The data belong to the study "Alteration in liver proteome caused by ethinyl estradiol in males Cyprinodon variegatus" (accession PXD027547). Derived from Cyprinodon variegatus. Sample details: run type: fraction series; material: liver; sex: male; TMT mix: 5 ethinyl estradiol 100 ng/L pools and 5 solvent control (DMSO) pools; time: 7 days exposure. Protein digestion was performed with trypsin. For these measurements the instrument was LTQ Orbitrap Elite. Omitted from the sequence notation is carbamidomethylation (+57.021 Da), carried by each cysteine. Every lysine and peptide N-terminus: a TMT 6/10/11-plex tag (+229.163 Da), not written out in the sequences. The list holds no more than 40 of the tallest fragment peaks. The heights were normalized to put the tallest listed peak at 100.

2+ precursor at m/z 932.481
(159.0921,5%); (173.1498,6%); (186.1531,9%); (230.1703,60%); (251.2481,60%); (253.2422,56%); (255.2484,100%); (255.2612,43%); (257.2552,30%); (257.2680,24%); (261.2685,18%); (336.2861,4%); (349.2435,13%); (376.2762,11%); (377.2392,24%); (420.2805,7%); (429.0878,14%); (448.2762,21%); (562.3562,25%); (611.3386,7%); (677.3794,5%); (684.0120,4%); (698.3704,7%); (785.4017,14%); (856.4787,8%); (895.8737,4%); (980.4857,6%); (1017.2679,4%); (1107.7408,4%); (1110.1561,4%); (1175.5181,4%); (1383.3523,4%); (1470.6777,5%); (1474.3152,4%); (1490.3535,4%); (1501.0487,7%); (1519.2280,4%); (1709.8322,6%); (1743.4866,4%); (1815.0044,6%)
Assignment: FAYSSVSTDDWK - high
Modifications: only the fixed ones
Cleavages seen: 9 of 11
Protein's organism: Cyprinodon variegatus
Ion assignments: 376.28 = y_1; 562.36 = y_2; 677.38 = y_3; 980.49 = y_6; 377.24 = b_1; 448.28 = b_2; 611.34 = b_3; 698.37 = b_4; 785.40 = b_5; 1470.68 = b_11-H2O; 349.24 = a_1; 420.28 = a_2; 159.09 = imm. W; 230.17 = intact tag